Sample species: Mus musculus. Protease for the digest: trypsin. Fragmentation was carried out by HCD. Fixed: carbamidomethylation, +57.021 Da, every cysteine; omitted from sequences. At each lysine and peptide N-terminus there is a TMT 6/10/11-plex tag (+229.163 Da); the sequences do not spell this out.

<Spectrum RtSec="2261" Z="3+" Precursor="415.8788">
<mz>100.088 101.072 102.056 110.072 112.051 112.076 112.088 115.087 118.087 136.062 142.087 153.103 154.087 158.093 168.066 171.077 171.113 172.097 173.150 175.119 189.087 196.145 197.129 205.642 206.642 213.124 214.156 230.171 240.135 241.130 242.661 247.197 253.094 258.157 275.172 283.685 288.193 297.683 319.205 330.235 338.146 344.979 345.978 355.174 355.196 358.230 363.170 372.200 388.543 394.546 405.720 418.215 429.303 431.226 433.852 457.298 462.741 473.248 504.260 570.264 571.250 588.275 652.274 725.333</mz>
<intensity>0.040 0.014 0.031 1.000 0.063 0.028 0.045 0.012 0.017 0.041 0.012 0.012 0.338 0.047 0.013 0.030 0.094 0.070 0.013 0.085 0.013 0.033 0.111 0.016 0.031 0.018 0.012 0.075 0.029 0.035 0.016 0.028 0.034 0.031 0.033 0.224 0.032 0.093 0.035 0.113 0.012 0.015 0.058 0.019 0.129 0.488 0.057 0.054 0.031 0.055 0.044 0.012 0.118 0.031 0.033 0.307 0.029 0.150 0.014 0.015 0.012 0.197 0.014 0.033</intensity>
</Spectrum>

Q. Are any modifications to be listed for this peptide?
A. Yes, specifically oxidation on M7.

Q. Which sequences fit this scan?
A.
1. QVHDTNM[Oxidation]R | firm

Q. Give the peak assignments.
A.
175.119 → y1 +R
652.274 → y5
358.230 → b1 +Q
457.298 → b2 +V
297.683 → b3++ +H
355.196 → b4++ +D
405.720 → b5++ +T
462.741 → b6++ +N
158.093 → y1-NH3
258.157 → y2-CH4SO
372.200 → y3-CH4SO
473.248 → y4-CH4SO
588.275 → y5-CH4SO
725.333 → y6-CH4SO
330.235 → a1
429.303 → a2
394.546 → p-CH4SO+++
253.094 → internal-HD
101.072 → imm Q
110.072 → imm H
112.088 → imm R-NH3
230.171 → tag ion

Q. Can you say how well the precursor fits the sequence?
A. Calculation gives m/z 415.8784, hence an error of +0.9 ppm.

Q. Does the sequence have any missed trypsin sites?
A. The peptide contains none.